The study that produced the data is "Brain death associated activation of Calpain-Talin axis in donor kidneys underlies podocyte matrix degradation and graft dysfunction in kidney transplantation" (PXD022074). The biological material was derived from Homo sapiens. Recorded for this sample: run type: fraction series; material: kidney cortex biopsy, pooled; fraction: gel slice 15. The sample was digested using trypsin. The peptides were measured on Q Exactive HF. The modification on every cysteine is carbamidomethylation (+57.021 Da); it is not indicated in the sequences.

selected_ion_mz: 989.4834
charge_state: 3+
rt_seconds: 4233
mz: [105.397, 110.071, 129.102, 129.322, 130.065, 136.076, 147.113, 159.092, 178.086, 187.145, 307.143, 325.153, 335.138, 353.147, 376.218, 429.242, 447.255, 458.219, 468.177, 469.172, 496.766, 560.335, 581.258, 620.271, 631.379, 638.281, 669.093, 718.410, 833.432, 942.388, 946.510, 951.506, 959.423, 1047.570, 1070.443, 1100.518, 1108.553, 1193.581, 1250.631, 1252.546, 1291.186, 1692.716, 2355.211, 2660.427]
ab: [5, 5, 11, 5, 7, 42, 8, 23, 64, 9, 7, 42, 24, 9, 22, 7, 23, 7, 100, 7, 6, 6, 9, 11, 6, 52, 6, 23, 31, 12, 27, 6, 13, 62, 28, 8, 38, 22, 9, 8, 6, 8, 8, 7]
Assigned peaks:
* 147.11 = y1 +K
* 376.22 = y3 +TQ
* 447.26 = y4 +A
* 560.34 = y5 +L
* 631.38 = y6 +A
* 718.41 = y7 +S
* 833.43 = y8 +D
* 946.51 = y9 +I
* 1047.57 = y10 +T
* 1108.55 = y20^2
* 1193.58 = y22^2 +GL
* 353.15 = b2 +[+42.0106]-YF
* 468.18 = b3 +D
* 581.26 = b4 +L
* 638.28 = b5 +G
* 129.10 = y1-H2O
* 429.24 = y4-H2O
* 335.14 = b2-H2O
* 620.27 = b5-H2O
* 178.09 = a1
* 325.15 = a2
* 136.08 = imm. Y
Rank 1: [+42.0106]-YFDLGLPNRDQTDDQVTIDSALATQK (0.90)
Calculated mass: 2965.4305 Da; Error: -0.7 ppm; Protein's organism: Homo sapiens; Observed mass: 2965.428 Da; Order not fixed by the main ion series: Y1-F2, P7-V16, T24-Q25